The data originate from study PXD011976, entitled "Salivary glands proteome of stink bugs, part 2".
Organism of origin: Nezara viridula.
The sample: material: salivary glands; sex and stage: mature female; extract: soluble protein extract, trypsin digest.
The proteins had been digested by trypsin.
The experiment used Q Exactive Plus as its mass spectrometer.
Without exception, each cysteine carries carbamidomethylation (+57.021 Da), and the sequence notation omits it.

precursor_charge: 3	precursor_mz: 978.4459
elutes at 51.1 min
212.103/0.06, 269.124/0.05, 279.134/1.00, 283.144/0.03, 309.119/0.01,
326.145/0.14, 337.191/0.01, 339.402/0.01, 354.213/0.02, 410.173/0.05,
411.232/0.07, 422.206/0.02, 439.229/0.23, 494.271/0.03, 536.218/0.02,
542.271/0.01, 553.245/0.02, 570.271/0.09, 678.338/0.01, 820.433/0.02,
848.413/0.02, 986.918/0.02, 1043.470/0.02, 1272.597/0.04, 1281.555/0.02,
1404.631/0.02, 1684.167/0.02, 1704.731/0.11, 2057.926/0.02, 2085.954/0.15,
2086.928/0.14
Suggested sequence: YFNPVGAHESGLMGEDPNGIPNNLMPY
How sure: 0.60
Measured neutral mass: 2932.316 Da
Ion assignments: {"y2": 279.134, "internal IPNN": 439.229, "internal PNN": 326.145, "b16": 1704.731, "internal PNNLM": 570.271, "internal NP": 212.103, "y3": 410.173, "internal PNG": 269.124, "b12": 1272.597, "a2": 283.144, "b20++": 1043.470, "b19++": 986.918}